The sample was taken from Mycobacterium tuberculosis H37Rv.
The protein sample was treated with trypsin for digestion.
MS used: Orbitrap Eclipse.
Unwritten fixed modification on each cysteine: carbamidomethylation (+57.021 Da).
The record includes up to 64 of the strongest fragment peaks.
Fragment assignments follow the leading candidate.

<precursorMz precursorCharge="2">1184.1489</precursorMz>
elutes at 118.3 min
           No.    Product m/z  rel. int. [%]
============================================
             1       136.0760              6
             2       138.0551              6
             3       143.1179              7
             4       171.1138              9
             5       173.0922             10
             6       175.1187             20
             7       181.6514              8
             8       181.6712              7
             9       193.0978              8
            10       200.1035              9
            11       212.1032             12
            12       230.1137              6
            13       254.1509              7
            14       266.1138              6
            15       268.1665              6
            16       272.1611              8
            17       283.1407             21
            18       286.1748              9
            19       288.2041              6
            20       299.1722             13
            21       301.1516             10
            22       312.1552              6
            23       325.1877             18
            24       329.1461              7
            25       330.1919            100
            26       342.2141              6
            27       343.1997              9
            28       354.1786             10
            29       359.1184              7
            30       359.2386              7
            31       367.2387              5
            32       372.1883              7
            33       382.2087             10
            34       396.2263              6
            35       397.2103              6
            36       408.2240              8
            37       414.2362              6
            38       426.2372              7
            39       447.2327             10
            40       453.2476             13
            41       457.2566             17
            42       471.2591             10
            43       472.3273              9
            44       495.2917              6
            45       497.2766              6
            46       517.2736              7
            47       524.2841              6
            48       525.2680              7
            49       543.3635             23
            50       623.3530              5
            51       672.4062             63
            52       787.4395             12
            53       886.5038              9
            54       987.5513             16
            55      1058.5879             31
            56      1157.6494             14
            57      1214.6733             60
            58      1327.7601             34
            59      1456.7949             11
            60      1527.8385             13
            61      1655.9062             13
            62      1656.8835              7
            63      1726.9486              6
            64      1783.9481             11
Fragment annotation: a2 = 143.12; b2 = 171.11; internal TA = 173.09; y1 = 175.12; internal AQ = 200.10; internal QT-H2O = 212.10; internal QT = 230.11; internal VAT-H2O = 254.15; internal TAL-H2O = 268.17; internal VAT = 272.16; internal AQT-H2O = 283.14; internal TAL = 286.17; y2 = 288.20; b3 = 299.17; internal AQT = 301.15; internal GAAE = 329.15; y3-NH3 = 342.21; internal TALG = 343.20; y3 = 359.24; internal AQTA = 372.19; b4-H2O = 382.21; internal QTAL = 414.24; b5-H2O = 453.25; b5 = 471.26; y4 = 472.33; y5 = 543.36; b7-H2O = 623.35; y6 = 672.41; y7 = 787.44; y8 = 886.50; y9 = 987.55; y10 = 1058.59; y11 = 1157.65; y12 = 1214.67; y13 = 1327.76; y14 = 1456.79; y15 = 1527.84; y17 = 1655.91; y18 = 1726.95; y19 = 1783.95
Candidate peptides:
#1 VAQTALGAGAAELGVATVDEALALR, high, 99%
Modified residues: none
Molecular formula: C102H175N29O35
Bonds covered: 21 of 24
Protein's organism: Mycobacterium tuberculosis
Order not fixed by the main ion series: V1-A2, T4-A5, G9-A10